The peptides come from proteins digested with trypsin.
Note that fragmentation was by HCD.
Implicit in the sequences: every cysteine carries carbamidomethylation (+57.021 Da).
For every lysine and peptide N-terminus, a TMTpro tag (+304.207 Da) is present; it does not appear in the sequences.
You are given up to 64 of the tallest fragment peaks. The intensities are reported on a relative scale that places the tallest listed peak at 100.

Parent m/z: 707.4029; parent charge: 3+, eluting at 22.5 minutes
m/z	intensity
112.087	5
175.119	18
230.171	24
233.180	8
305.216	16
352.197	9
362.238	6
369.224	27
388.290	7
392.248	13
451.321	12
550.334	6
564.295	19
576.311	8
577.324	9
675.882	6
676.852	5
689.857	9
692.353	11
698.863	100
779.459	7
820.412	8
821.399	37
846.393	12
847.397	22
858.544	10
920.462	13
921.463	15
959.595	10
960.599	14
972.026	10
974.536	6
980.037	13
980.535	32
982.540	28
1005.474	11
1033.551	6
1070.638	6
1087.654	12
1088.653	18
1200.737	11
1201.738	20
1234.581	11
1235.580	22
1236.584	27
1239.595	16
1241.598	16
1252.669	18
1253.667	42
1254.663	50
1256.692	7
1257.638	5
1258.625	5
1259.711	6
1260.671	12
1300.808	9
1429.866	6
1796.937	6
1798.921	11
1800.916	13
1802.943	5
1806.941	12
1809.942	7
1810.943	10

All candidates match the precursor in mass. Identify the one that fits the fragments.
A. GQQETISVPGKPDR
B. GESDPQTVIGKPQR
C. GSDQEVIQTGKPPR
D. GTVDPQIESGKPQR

The answer is GSDQEVIQTGKPPR, option C.

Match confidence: 99%
Labelled peaks: 112.087 -> imm R-NH3 | 175.119 -> y1 | 305.216 -> intact tag | 352.197 -> y3-NH3 | 362.238 -> b1 | 369.224 -> y3 | 564.295 -> b3 | 692.353 -> b4 | 821.399 -> b5 | 858.544 -> y5 | 920.462 -> b6 | 959.595 -> y6 | 1033.551 -> b7 | 1087.654 -> y7 | 1200.737 -> y8